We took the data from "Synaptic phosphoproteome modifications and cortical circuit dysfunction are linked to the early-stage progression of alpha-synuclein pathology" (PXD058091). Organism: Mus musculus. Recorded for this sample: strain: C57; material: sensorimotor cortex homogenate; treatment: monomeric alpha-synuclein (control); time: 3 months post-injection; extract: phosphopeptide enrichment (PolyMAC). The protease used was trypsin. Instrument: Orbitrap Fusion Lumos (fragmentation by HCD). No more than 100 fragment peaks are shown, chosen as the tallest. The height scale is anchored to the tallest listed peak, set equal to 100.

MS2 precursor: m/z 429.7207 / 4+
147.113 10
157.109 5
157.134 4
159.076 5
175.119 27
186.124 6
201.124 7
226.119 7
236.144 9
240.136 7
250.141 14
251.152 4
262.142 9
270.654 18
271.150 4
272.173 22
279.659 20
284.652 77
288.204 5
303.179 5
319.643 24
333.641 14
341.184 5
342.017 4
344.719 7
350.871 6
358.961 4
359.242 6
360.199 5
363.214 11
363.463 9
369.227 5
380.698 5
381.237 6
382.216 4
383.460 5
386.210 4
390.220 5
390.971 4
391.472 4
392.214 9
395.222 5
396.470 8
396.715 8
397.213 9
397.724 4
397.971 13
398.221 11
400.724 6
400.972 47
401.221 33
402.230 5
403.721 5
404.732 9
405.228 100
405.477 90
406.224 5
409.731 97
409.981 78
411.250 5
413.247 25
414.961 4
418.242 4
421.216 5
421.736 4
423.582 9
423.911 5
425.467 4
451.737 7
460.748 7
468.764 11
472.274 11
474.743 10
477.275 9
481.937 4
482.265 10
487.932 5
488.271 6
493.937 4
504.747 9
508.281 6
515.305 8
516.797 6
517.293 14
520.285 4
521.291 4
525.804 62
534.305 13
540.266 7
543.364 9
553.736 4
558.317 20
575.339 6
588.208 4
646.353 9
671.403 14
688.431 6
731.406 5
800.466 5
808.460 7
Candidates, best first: {"GERRS[+79.9663]PQHLFRPR": "firm, 99%"}
Chemical formula: C70H115N28O21P | Calculated mass: 1714.8529 Da | Error: +0.5 ppm | Intensity explained: 45% | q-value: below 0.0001 | Protein: Adenylate cyclase type 2 (Adcy2, Q80TL1) | Position in protein: 467-479 | Species: Mus musculus | Order not fixed by the main ion series: G1-R4, F10-R11
Fragment matches:
y1-H2O	157.11
a2	159.08
y1	175.12
b4^2	250.14
y2	272.17
y4-NH3^2	279.66
b5-H3PO4^2	284.65
b5^2	333.64
y5^2	344.72
y8^3	350.87
HLF internal	398.22
y6-NH3^2	404.73
p-H3PO4^4	405.23
p-H3PO4^4 iso1	405.48
y3-NH3	411.25
y6^2	413.25
p-NH3^4	425.47
y7-NH3^2	468.76
y7^2	477.28
y8-NH3^2	517.29
y8^2	525.80
y4-NH3	558.32
y4	575.34
y5-NH3	671.40
y5	688.43
y6-NH3	808.46